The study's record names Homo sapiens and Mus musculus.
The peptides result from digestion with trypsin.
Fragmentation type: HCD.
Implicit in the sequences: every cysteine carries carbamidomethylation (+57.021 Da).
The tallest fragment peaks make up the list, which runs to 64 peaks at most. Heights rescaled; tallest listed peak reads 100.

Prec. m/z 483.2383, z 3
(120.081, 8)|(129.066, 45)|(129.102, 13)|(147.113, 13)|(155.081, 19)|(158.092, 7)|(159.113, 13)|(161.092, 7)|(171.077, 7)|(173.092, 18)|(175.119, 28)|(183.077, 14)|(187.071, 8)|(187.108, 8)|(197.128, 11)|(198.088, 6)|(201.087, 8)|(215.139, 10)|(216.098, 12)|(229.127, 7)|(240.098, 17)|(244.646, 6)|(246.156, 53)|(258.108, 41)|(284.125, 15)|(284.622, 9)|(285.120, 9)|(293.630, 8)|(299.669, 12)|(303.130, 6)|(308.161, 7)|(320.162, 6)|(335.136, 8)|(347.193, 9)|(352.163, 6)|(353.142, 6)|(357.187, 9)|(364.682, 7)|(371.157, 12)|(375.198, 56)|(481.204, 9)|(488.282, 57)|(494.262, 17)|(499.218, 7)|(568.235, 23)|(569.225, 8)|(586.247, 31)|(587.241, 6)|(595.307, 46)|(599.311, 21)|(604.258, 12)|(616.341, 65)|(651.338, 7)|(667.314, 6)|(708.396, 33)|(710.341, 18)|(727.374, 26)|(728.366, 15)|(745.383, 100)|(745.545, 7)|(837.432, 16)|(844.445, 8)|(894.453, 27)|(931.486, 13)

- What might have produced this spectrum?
  EATSQSVEQLEAR
Assignment confidence: high, 99%

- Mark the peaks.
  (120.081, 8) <unknown>|(129.066, 45) <unknown>|(129.102, 13) <unknown>|(147.113, 13) <unknown>|(155.081, 19) <unknown>|(158.092, 7) <y1-NH3>|(159.113, 13) <int. SV-CO>|(161.092, 7) <unknown>|(171.077, 7) <unknown>|(173.092, 18) <a2>|(175.119, 28) <y1>|(183.077, 14) <b2-H2O>|(187.071, 8) <unknown>|(187.108, 8) <int. SV>|(197.128, 11) <unknown>|(198.088, 6) <int. SQ-H2O>|(201.087, 8) <b2>|(215.139, 10) <unknown>|(216.098, 12) <int. SQ>|(229.127, 7) <y2-NH3>|(240.098, 17) <int. EQ-H2O>|(244.646, 6) <y4 2+>|(246.156, 53) <y2>|(258.108, 41) <int. EQ>|(284.125, 15) <b3-H2O>|(284.622, 9) <unknown>|(285.120, 9) <int. SQS-H2O>|(293.630, 8) <unknown>|(299.669, 12) <y5-H2O 2+>|(303.130, 6) <int. SQS>|(308.161, 7) <unknown>|(320.162, 6) <unknown>|(335.136, 8) <unknown>|(347.193, 9) <unknown>|(352.163, 6) <unknown>|(353.142, 6) <unknown>|(357.187, 9) <y3-H2O>|(364.682, 7) <y6-NH3 2+>|(371.157, 12) <b4-H2O>|(375.198, 56) <y3>|(481.204, 9) <unknown>|(488.282, 57) <y4>|(494.262, 17) <unknown>|(499.218, 7) <b5-H2O>|(568.235, 23) <unknown>|(569.225, 8) <unknown>|(586.247, 31) <b6-H2O>|(587.241, 6) <unknown>|(595.307, 46) <unknown>|(599.311, 21) <y5-NH3>|(604.258, 12) <b6>|(616.341, 65) <y5>|(651.338, 7) <unknown>|(667.314, 6) <unknown>|(708.396, 33) <unknown>|(710.341, 18) <unknown>|(727.374, 26) <y6-H2O>|(728.366, 15) <unknown>|(745.383, 100) <y6>|(745.545, 7) <unknown>|(837.432, 16) <unknown>|(844.445, 8) <y7>|(894.453, 27) <unknown>|(931.486, 13) <y8>